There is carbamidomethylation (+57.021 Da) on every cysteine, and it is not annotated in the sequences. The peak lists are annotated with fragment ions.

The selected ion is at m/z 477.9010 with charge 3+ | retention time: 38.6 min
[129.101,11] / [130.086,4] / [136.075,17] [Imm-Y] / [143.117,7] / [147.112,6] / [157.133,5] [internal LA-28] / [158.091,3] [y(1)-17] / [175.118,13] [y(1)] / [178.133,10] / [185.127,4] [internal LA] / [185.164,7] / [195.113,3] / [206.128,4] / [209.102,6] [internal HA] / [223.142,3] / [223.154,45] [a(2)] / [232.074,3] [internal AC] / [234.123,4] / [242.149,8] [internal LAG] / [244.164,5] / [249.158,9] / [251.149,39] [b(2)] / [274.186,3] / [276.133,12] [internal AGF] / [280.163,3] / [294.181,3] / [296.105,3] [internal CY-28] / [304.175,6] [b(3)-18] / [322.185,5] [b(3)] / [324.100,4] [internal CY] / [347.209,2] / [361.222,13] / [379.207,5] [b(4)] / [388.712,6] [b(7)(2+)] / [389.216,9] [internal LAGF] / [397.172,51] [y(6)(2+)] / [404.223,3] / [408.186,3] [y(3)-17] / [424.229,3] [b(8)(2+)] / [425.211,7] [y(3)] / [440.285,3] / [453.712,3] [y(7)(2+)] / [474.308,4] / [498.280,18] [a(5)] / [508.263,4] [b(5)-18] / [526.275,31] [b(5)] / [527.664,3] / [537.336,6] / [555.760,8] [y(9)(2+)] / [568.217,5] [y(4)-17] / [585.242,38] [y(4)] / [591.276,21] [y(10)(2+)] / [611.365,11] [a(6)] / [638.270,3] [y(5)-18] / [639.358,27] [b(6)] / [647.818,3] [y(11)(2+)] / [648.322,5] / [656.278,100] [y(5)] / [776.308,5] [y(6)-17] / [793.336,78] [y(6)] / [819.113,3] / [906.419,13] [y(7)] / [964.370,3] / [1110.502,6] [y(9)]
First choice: HLAGFIHACYSR
Confidence: firm
Modifications: only the fixed ones
Mass error: -4.6 ppm
Bond coverage: 10 of 11
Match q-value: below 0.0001
Stretches of unproven order: Y10-S11

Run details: Digestion protease: trypsin. MS instrument: Orbitrap Fusion Lumos | fragmentation: HCD.